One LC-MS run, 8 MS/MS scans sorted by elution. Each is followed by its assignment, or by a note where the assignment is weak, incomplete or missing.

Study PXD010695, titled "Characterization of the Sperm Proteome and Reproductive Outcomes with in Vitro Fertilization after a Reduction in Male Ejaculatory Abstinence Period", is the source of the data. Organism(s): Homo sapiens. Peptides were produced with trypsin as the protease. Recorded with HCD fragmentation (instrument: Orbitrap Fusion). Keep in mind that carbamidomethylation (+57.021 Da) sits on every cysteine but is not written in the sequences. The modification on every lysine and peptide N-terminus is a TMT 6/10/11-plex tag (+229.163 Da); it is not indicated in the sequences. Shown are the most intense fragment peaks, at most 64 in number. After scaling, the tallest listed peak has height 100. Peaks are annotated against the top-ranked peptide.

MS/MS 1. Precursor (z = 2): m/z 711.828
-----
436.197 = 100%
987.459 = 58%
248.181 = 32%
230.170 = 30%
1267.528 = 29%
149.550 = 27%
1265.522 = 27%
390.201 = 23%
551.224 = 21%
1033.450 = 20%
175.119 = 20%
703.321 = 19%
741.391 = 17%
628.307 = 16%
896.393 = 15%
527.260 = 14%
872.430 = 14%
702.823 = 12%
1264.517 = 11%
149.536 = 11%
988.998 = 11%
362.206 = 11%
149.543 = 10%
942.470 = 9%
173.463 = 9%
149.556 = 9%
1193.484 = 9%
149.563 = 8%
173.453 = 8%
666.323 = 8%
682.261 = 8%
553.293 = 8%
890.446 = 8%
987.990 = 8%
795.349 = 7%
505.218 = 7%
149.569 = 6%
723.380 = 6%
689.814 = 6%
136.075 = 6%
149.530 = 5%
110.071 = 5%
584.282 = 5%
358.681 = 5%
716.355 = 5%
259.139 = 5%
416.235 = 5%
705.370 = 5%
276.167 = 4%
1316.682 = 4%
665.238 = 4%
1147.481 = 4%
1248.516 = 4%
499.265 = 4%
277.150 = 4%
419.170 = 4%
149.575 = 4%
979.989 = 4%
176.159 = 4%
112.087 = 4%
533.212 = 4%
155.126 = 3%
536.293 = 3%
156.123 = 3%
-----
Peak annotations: y_1 175.119 | y_2 276.167 | y_3 436.197 | y_4 551.224 | y_5 682.261 | y_6 795.349 | y_7 896.393 | y_8 1033.450 | b_1 390.201 | b_2 527.260 | b_3 628.307 | b_4 741.391 | b_5 872.430 | b_6 987.459 | b_7 1147.481 | y_2-NH3 259.139 | y_3-NH3 419.170 | y_4-H2O 533.212 | y_5-NH3 665.238 | b_4-H2O 723.380 | a_1 362.206 | a_2 499.265 | precursor-H2O++ 702.823 | precursor-NH3++ 703.321 | immonium H 110.071 | immonium R-NH3 112.087 | whole tag 230.170
Top hit: CHTIMN[Deamidated]CTR - 0.99
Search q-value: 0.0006 | Taxon: Homo sapiens | Residues the ladder does not order: none

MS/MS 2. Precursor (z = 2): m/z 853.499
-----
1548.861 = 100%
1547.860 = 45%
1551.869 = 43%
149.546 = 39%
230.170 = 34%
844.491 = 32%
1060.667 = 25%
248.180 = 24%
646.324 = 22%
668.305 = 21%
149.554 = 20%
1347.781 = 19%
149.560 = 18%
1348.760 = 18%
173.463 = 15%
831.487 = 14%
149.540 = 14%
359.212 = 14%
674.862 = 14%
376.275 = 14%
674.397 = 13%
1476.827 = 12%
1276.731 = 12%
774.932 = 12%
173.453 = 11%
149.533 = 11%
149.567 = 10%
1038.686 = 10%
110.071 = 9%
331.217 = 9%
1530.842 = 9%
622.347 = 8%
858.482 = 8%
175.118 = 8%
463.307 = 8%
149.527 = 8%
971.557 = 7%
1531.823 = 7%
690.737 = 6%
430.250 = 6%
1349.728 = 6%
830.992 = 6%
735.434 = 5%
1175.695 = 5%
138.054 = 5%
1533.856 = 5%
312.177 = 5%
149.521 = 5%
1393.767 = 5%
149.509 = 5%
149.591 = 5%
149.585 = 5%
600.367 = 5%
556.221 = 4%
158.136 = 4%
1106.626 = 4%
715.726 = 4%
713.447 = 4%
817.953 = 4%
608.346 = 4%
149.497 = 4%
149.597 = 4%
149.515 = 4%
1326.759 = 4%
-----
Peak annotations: none made
Top hit: unassigned

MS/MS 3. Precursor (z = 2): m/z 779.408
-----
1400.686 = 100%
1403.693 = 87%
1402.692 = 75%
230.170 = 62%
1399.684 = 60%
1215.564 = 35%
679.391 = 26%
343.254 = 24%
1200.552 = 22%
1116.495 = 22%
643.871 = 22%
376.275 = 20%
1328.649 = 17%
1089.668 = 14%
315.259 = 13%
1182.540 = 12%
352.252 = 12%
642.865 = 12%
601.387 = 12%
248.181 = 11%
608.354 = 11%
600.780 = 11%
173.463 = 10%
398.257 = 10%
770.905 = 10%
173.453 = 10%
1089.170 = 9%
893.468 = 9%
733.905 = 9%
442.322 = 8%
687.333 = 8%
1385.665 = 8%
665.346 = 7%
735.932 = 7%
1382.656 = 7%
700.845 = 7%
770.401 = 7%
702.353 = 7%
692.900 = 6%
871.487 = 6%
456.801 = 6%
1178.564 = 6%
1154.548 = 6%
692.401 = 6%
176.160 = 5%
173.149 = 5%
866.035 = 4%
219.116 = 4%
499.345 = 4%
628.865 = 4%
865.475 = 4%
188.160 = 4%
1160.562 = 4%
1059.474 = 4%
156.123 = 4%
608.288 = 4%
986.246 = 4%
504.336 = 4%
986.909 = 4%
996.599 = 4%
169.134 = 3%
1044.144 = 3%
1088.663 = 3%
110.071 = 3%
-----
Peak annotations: y_1 376.275 | y_3 665.346 | y_6 1059.474 | y_7 1116.495 | y_8 1215.564 | y_8++ 608.288 | b_1 343.254 | b_2 442.322 | b_3 499.345 | b_6 893.468 | b_8 1182.540 | a_1 315.259 | a_6 865.475 | a_8 1154.548 | precursor-H2O++ 770.401 | whole tag 230.170 | precursor-H2O++ isotope 770.905
Top hit: IVGGWECEK with a sodium ion in place of a proton (+21.982 Da); the site is not settled - 0.90

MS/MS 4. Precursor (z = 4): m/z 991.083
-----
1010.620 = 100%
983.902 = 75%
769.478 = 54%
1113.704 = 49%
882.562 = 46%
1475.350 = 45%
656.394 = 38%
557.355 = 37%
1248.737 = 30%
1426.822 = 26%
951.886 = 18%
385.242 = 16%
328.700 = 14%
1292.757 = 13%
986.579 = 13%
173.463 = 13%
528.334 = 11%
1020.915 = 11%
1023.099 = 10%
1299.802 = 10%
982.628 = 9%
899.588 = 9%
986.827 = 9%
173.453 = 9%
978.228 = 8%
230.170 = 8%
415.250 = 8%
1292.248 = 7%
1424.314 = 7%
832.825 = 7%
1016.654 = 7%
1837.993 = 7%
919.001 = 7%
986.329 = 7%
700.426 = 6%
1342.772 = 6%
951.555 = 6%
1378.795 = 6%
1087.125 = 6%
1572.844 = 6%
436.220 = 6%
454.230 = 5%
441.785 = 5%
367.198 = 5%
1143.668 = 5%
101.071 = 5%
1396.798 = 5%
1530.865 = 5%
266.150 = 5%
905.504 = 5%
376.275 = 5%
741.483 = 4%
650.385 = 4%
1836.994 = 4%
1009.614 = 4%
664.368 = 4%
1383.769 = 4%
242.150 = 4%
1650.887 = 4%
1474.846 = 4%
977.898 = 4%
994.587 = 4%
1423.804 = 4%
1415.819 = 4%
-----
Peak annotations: y_1 376.275 | y_5 1016.654 | y_6 1113.704 | y_6++ 557.355 | y_8 1299.802 | y_12++ 994.587 | y_13++ 1023.099 | y_14++ 1087.125 | y_15++ 1143.668 | y_17++ 1248.737 | y_17+++ 832.825 | y_18++ 1292.248 | y_19++ 1342.772 | y_21++ 1426.822 | y_21+++ 951.555 | y_22++ 1475.350 | y_22+++ 983.902 | b_2 415.250 | b_3 528.334 | b_4 656.394 | b_5 769.478 | b_6 882.562 | b_7 1010.620 | b_23++ 1423.804 | y_23-NH3++ 1530.865 | a_5 741.483 | a_7 982.628 | precursor-NH3++++ 986.329 | QI internal 242.150 | PPA internal 266.150 | PPAT internal 367.198 | PPATS internal 454.230 | immonium Q 101.071 | whole tag 230.170 | y_21+++ isotope 951.886 | precursor-NH3++++ isotope 986.579 | precursor-NH3++++ 2nd isotope 986.827 | y_18++ isotope 1292.757 | b_23++ isotope 1424.314
Top hit: GQIQLLQPPATSPLLQGSKEDSVPPGKEK selected as M+2 - 0.99
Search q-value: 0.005 | Taxon: Homo sapiens | Residues the ladder does not order: G1-Q2, P9-A10, P13-L14, S18-D21, S22-V23, P25-E28

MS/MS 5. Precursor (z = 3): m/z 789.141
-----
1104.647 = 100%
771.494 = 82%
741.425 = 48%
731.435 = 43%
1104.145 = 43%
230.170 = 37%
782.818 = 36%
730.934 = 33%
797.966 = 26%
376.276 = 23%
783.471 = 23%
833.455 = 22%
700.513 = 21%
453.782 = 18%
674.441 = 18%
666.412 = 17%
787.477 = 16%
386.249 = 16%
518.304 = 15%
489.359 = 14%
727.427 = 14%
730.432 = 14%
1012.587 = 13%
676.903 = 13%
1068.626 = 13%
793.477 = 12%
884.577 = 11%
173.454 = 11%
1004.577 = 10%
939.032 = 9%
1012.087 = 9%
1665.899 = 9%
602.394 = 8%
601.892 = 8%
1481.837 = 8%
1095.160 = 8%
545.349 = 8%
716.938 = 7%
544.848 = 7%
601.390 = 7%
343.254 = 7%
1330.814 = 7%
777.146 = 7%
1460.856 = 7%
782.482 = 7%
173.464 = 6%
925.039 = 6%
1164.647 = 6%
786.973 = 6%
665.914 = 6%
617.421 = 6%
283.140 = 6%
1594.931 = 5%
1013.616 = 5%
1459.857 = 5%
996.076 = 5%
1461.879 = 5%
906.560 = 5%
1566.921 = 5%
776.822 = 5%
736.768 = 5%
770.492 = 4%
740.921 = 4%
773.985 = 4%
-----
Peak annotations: y_1 376.276 | y_2 489.359 | y_3 617.421 | y_4 674.441 | y_5 771.494 | y_5++ 386.249 | y_6 884.577 | y_7++ 518.304 | y_8 1164.647 | y_12 1665.899 | y_12++ 833.455 | y_13++ 1012.087 | b_1 343.254 | b_2 700.513 | b_5++ 544.848 | b_6++ 601.390 | b_7 1330.814 | b_7++ 665.914 | b_8 1481.837 | b_8++ 741.425 | b_9 1594.931 | b_9++ 797.966 | b_12++ 939.032 | a_9 1566.921 | precursor-NH3+++ 783.471 | PGQ internal 283.140 | whole tag 230.170 | b_5++ isotope 545.349 | b_6++ isotope 601.892 | b_6++ 2nd isotope 602.394 | y_13++ isotope 1012.587
Top hit: LKPQYLEELPGQLK + a sodium ion in place of a proton (+21.982 Da) (site open) - 0.90
Taxon: Homo sapiens

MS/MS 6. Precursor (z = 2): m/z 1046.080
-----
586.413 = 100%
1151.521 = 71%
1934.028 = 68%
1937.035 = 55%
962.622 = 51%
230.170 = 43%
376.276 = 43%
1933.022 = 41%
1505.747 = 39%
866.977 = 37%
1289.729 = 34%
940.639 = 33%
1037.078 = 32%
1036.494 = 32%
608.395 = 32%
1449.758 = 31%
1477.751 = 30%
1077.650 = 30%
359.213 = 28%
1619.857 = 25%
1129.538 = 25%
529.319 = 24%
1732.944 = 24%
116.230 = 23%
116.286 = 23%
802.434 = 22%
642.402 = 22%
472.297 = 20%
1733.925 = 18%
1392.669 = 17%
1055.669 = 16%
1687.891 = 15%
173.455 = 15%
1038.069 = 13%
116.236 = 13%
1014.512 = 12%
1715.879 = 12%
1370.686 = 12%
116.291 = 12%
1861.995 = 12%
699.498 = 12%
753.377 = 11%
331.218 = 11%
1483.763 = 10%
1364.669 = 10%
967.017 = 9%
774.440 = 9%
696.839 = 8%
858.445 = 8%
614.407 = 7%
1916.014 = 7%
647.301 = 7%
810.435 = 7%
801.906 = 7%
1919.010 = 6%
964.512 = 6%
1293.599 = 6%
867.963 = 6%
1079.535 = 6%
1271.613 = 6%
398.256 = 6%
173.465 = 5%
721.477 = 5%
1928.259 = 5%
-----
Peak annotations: y_1 376.276 | y_3 586.413 | y_4 699.498 | y_7 940.639 | y_8 1055.669 | y_10 1289.729 | y_11 1449.758 | y_13 1619.857 | y_13++ 810.435 | y_14 1732.944 | y_14++ 866.977 | b_1 359.213 | b_2 472.297 | b_3 529.319 | b_4 642.402 | b_5 802.434 | b_7 1036.494 | b_8 1151.521 | b_10 1293.599 | b_11 1392.669 | b_12 1505.747 | b_14 1715.879 | a_1 331.218 | a_4 614.407 | a_5 774.440 | a_11 1364.669 | a_12 1477.751 | a_14 1687.891 | precursor-H2O++ 1037.078 | whole tag 230.170
Top hit: ELGICPDDAAVIPIK + a sodium ion in place of a proton (+21.982 Da) (site open) - 0.90
Taxon: Homo sapiens

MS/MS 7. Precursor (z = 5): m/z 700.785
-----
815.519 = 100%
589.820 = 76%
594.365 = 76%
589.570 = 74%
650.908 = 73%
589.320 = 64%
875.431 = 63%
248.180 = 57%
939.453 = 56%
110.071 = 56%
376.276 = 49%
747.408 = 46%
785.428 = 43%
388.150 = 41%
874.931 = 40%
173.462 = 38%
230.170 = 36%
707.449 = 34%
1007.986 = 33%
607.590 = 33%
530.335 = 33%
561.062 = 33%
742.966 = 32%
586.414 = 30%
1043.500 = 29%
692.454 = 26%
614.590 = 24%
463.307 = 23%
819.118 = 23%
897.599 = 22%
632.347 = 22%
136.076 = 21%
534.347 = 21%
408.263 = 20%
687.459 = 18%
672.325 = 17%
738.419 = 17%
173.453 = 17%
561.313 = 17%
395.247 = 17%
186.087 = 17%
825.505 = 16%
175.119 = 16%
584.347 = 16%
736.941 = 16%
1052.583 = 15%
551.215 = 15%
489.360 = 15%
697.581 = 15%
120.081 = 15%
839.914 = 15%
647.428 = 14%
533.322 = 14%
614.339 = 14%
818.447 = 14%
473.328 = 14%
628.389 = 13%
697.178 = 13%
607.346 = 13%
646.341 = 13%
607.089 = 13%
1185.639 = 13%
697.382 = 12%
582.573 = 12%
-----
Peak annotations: y_1 175.119 | y_10++ 646.341 | y_14++ 874.931 | y_15++ 939.453 | y_16++ 1007.986 | y_16+++ 672.325 | y_17++ 1043.500 | b_5++ 530.335 | b_6++ 594.365 | b_7++ 650.908 | b_8++ 707.449 | b_9++ 742.966 | b_11+++ 584.347 | precursor-NH3^5 697.178 | immonium H 110.071 | immonium Y 136.076 | whole tag 230.170 | precursor-NH3^5 isotope 697.382 | precursor-NH3^5 2nd isotope 697.581 | y_14++ isotope 875.431
Top hit: KLLMDQLIAHEAQEEAYREEQLINR selected as M+1 - 0.90
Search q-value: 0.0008 | Taxon: Homo sapiens | Residues the ladder does not order: K1-D5, A12-E15, A16-N24

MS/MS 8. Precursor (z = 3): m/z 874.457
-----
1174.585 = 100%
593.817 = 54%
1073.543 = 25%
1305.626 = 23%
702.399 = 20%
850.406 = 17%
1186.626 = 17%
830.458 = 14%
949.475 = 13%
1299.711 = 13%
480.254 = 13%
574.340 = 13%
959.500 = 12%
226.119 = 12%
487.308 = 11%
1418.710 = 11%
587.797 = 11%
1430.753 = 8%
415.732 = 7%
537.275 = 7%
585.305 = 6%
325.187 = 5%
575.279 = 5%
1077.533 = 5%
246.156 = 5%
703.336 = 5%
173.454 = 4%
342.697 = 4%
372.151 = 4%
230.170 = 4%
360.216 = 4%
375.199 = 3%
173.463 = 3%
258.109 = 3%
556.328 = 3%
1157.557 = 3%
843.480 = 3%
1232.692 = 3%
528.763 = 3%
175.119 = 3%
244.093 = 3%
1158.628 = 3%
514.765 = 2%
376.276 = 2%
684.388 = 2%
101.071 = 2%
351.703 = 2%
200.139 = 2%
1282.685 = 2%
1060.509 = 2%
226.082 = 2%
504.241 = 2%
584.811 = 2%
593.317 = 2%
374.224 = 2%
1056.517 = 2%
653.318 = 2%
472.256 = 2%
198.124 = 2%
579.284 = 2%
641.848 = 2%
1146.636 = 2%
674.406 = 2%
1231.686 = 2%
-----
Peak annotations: y_1 175.119 | y_2 246.156 | y_3 375.199 | y_4 504.241 | y_5 575.279 | y_6 703.336 | y_7 850.406 | y_8 949.475 | y_9 1077.533 | y_10 1174.585 | y_10++ 587.797 | b_2 374.224 | b_3 487.308 | b_4 574.340 | b_5 702.399 | b_6 830.458 | b_7 959.500 | b_8 1073.543 | b_9 1186.626 | b_10 1299.711 | y_9-NH3 1060.509 | y_10-NH3 1157.557 | y_10-NH3++ 579.284 | b_4-H2O 556.328 | b_5-H2O 684.388 | b_8-NH3 1056.517 | b_10-NH3 1282.685 | a_5 674.406 | a_9 1158.628 | PQ-CO internal 198.124 | EN-H2O internal 226.082 | PQ internal 226.119 | EN internal 244.093 | QE internal 258.109 | PQV internal 325.187 | QEN internal 372.151 | PQVF internal 472.256 | immonium Q 101.071 | whole tag 230.170
Top hit: GSLSQQENLLM[Oxidation]PQVFQAEEAR selected as M+1 - 0.90
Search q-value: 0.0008 | Taxon: Homo sapiens | Residues the ladder does not order: G1-S2